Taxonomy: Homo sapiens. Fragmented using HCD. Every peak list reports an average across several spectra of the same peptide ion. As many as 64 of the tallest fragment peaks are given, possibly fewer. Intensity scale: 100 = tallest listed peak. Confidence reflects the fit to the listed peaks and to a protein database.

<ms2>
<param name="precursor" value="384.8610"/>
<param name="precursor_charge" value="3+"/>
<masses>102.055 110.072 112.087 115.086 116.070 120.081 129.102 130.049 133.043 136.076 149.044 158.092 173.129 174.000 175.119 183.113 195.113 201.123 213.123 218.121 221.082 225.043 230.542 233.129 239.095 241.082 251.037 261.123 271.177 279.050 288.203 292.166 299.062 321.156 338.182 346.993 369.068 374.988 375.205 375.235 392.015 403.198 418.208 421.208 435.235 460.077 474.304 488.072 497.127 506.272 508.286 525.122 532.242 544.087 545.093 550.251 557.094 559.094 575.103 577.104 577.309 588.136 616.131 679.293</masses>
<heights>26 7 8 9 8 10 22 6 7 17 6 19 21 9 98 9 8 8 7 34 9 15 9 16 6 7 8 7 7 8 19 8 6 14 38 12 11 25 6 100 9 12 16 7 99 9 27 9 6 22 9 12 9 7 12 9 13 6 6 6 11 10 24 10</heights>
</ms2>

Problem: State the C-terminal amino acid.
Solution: Arginine, R.

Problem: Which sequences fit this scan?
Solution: FLEDAAAPYR (very strong)

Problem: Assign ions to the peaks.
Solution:
- 435.235: y3
- 175.119: y1
- 338.182: y2
- 218.121: y3++
- 102.055: imm(E)
- 506.272: y4
- 158.092: y1-NH3
- 136.076: imm(Y)
- 418.208: y3-NH3
- 321.156: y2-NH3
- 403.198: AAPY internal
- 577.309: y5
- 120.081: imm(F)
- 112.087: imm(R-NH3)

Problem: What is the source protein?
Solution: Tripartite motif-containing protein 10 (TRIM10, Q9UDY6), residues 134 to 143.